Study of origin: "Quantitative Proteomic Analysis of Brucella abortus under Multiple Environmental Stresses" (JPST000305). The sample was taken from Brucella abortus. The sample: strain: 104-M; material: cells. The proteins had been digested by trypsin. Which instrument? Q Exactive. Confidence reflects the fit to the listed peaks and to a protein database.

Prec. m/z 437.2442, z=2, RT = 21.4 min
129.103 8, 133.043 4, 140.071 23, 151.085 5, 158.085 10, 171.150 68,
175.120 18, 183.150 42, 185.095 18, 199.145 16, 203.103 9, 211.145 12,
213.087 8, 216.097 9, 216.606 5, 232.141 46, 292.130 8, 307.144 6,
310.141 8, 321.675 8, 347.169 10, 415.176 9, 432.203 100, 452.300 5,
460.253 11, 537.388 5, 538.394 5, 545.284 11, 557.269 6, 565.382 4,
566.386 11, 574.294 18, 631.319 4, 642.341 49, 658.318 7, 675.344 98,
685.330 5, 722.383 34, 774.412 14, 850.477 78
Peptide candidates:
1. VVTNLDGR [99%]
Formula: C36H64N12O13 | Calculated monoisotopic mass: 872.4716 Da | Mass error: +2.6 ppm | Share of listed intensity explained: 45% | Backbone bonds with an ion: 7 of 7 | From protein: 5-hydroxyisourate hydrolase (BruAb1_0530, Q57EL5) | Protein's organism: Brucella abortus | Stretches of unproven order: none
Interpreted peaks:
171.15  a2
175.12  y1
199.15  b2
216.10  internal TN
232.14  y2
347.17  y3
460.25  y4
557.27  y5-NH3
574.29  y5
642.34  b6
658.32  y6-NH3
675.34  y6
774.41  y7